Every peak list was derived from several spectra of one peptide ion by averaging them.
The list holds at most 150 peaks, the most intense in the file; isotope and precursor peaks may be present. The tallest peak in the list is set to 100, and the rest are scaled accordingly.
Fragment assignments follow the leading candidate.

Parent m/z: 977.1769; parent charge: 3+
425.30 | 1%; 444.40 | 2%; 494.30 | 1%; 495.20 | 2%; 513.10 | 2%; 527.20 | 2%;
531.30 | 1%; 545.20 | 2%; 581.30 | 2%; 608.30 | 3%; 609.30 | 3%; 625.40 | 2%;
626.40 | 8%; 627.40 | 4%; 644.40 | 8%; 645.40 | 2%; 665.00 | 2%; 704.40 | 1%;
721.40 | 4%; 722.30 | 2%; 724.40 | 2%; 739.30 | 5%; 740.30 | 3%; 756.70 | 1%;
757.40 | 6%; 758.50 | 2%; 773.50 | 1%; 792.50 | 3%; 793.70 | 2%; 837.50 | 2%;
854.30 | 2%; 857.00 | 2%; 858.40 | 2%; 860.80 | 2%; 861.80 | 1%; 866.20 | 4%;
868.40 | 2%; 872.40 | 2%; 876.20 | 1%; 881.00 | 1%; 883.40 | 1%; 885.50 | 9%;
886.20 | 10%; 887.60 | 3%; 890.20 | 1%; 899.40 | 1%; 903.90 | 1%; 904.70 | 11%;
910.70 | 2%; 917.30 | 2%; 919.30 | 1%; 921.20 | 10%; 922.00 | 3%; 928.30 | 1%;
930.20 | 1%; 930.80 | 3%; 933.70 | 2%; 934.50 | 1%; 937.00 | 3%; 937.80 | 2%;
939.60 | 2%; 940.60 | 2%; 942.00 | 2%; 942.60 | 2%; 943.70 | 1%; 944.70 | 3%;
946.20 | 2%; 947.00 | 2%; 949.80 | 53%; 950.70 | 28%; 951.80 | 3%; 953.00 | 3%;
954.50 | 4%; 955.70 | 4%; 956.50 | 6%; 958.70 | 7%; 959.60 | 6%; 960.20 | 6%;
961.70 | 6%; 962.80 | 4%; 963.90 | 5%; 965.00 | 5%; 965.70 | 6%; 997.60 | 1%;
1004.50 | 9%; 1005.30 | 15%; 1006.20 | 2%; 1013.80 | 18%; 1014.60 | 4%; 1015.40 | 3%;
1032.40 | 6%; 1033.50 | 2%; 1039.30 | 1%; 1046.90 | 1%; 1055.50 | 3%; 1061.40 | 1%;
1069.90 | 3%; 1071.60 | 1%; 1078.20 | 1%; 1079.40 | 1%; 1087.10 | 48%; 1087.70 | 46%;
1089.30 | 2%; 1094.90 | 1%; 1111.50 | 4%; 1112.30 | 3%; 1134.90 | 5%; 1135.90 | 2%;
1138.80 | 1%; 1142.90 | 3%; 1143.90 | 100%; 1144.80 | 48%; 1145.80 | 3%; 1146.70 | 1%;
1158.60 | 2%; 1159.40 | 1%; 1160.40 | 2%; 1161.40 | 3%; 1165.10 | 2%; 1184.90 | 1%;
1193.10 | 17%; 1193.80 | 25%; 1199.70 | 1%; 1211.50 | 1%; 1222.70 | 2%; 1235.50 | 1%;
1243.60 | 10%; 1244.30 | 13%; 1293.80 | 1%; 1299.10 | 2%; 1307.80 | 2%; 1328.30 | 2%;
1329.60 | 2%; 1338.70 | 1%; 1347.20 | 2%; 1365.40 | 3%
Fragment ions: 625.40 is y_5 | 724.40 is y_6 +V | 1087.70 is y_9 +HLI | 1158.60 is y_10 +A | 857.00 is y_16++ | 885.50 is y_17++ +G | 921.20 is y_18++ +A | 949.80 is y_19++ +G | 1013.80 is y_20++ +Q | 1087.10 is y_21++ +F | 1143.90 is y_22++ +L | 1193.10 is y_23++ +V | 1243.60 is y_24++ +T | 1307.80 is y_25++ +Q | 1365.40 is y_26++ +D | 444.40 is b_4 | 644.40 is b_6 +TV | 904.70 is b_8 +LF | 626.40 is b_6-H2O | 1004.50 is a_9 or y_20-H2O++ | 645.40 is b_6 M+1 | 1159.40 is y_10 M+1
Proposed peptide: LSDQTVLFQGAGEAALGIAHLIVM[Oxidation]AMEK
Chance of being right: 60%
Other contenders: LSDQTVLFQGAGEAALGIAHLIVMAM[Oxidation]EK (40%)
Same sequence; the site is what is uncertain.

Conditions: This sample is of Rattus norvegicus origin. Which fragmentation method? CID. Fragments were measured at unit resolution, so match them within 0.5 m/z.